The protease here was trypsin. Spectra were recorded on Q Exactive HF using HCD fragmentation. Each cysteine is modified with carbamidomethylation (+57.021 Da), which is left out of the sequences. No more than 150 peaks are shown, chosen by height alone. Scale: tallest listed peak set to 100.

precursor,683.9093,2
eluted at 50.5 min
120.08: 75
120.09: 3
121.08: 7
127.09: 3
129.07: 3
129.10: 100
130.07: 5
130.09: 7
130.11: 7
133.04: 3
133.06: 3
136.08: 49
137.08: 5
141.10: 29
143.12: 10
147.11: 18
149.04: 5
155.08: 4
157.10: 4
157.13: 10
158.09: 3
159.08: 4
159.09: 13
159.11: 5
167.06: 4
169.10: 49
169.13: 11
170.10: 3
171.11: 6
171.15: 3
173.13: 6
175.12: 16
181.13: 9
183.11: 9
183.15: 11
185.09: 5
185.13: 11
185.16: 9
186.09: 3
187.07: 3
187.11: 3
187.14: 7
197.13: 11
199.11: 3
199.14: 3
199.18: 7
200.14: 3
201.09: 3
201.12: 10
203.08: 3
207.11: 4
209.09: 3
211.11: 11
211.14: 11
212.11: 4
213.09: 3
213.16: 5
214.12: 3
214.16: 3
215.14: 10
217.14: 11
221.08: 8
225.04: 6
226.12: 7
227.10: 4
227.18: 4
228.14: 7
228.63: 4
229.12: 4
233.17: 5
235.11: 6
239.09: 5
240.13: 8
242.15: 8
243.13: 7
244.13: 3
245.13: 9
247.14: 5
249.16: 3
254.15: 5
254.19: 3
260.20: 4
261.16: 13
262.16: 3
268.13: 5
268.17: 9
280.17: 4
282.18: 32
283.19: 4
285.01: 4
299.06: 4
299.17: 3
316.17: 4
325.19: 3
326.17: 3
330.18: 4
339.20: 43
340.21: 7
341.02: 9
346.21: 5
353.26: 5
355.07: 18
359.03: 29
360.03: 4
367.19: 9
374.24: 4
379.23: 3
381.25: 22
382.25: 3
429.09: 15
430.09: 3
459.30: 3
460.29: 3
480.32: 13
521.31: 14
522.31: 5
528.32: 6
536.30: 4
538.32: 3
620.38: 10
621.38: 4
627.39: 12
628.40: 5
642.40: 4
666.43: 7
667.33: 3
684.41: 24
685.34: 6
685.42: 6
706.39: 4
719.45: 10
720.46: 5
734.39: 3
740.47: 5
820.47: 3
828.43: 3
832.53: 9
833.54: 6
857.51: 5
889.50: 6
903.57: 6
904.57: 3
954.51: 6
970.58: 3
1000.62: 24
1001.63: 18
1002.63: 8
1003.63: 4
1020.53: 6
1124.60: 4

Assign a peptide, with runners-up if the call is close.
  (pyro)-QVGVPAIVVFLNK: secure, 99%

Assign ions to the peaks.
120.08 imm F, 121.08 imm F isotope, 129.10 y1-H2O, 130.09 y1-NH3, 130.11 y1-H2O isotope, 147.11 y1, 183.11 a2, 211.11 b2, 240.13 a3, 244.13 y2-NH3, 254.15 int GVP, 261.16 y2, 262.16 y2 isotope, 268.13 b3, 268.17 int VPA, 282.18 int PAI, 283.19 int PAI isotope, 325.19 int GVPA, 339.20 a4, 340.21 a4 isotope, 346.21 int VVF, 367.19 b4, 374.24 y3, 381.25 int VPAI, 382.25 int VPAI isotope, 459.30 int IVVF, 480.32 int PAIVV, 521.31 y4, 522.31 y4 isotope, 620.38 y5, 621.38 y5 isotope, 719.45 y6, 832.53 y7, 833.54 y7 isotope, 903.57 y8, 904.57 y8 isotope, 1000.62 y9, 1001.63 y9 isotope, 1002.63 y9 2nd isotope, 1003.63 y9 3rd isotope

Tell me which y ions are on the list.
y1, y2, y3, y4, y5, y6, y7, y8 and y9.

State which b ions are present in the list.
b2, b3 and b4.

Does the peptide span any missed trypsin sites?
Zero missed sites.